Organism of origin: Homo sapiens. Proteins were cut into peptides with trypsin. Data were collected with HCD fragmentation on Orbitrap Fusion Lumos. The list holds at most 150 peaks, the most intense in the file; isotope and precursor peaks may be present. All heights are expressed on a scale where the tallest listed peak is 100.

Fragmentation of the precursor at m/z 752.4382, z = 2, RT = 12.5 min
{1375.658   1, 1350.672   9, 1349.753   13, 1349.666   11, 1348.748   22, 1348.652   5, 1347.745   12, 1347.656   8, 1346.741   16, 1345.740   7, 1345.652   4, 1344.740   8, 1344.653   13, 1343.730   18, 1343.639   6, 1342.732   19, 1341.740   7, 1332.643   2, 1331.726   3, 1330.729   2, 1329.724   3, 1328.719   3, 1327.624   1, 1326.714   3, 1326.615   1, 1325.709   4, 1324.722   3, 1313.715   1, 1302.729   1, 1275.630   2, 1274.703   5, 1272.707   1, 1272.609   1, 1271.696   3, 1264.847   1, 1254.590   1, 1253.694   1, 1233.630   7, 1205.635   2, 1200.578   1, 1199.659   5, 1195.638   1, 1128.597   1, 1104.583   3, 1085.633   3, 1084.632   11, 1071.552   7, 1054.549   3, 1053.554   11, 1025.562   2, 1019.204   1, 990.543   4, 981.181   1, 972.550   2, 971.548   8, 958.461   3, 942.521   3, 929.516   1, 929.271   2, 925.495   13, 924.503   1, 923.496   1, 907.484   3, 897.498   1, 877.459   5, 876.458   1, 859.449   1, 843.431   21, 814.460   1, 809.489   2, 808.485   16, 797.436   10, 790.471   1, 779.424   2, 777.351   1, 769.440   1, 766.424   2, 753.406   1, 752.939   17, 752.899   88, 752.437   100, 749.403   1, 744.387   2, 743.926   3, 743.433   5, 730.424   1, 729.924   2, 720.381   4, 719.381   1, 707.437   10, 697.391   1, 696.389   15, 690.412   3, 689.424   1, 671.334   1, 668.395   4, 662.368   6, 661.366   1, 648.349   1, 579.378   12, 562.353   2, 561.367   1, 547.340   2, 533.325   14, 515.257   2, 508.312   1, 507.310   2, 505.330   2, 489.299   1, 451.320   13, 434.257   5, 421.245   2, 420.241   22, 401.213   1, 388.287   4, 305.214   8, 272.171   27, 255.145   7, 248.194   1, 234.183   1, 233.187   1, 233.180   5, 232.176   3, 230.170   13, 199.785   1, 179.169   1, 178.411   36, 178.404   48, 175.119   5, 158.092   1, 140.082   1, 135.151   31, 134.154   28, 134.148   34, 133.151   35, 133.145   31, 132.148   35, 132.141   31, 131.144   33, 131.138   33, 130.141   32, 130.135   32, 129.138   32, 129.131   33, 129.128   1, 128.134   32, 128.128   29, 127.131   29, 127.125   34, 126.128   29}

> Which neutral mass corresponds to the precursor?
1502.862 Da [(m/z − 1.00728) × 2].

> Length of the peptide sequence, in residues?
Residue count: 7.

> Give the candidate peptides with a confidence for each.
1. (tmtpro)-DLYTQQK(tmtpro) | 99%

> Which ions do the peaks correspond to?
- 126.128: reporter
- 127.125: reporter
- 127.131: reporter
- 128.128: reporter
- 128.134: reporter
- 129.128: reporter
- 129.131: reporter
- 129.138: reporter
- 130.135: reporter
- 130.141: reporter
- 131.138: reporter
- 131.144: reporter
- 132.141: reporter
- 132.148: reporter
- 133.145: reporter
- 133.151: reporter
- 134.148: reporter
- 134.154: reporter
- 135.151: reporter
- 305.214: tag ion
- 420.241: b1
- 421.245: b1 isotope
- 451.320: y1
- 505.330: a2
- 533.325: b2
- 561.367: y2-H2O
- 562.353: y2-NH3
- 579.378: y2
- 668.395: a3
- 689.424: y3-H2O
- 690.412: y3-NH3
- 696.389: b3
- 697.391: b3 isotope
- 707.437: y3
- 743.433: precursor-H2O^2
- 743.926: precursor-NH3^2
- 752.437: precursor^2
- 752.939: precursor^2 isotope
- 769.440: a4
- 779.424: b4-H2O
- 790.471: y4-H2O
- 797.436: b4
- 808.485: y4
- 809.489: y4 isotope
- 897.498: a5
- 907.484: b5-H2O
- 925.495: b5
- 971.548: y5
- 972.550: y5 isotope
- 1025.562: a6
- 1053.554: b6
- 1054.549: b6 isotope
- 1084.632: y6
- 1085.633: y6 isotope